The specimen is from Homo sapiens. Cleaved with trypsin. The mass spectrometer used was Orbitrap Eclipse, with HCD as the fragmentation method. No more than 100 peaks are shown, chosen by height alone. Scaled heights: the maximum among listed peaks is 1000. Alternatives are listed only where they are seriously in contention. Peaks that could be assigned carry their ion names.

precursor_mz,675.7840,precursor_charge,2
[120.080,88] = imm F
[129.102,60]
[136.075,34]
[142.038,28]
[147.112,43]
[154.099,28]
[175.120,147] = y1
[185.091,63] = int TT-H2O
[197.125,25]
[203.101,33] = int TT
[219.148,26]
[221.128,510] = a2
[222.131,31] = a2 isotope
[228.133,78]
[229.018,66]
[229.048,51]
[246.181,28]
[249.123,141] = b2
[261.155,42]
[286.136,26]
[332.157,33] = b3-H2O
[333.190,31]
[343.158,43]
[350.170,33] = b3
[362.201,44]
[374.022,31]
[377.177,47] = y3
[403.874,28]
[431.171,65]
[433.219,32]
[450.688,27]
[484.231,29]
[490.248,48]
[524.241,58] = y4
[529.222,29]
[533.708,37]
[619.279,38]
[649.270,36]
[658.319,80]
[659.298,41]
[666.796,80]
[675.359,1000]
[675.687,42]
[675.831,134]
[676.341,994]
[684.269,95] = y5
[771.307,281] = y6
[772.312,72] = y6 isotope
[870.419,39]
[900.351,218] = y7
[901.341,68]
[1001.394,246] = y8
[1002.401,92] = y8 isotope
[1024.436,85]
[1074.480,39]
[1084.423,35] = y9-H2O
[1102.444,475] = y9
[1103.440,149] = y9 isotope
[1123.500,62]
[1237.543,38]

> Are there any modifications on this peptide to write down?
Yes. The peptide carries the following: carbamidomethylation on C7.

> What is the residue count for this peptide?
11 residues in total.

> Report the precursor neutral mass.
With 1.00728 as the proton mass, (m/z − 1.00728) × 2 = 1349.553 Da.

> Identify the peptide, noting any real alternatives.
1. TFTTESC(+57.02)FSDR [99%]

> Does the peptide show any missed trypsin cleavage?
No missed sites.

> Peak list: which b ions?
b2 and b3.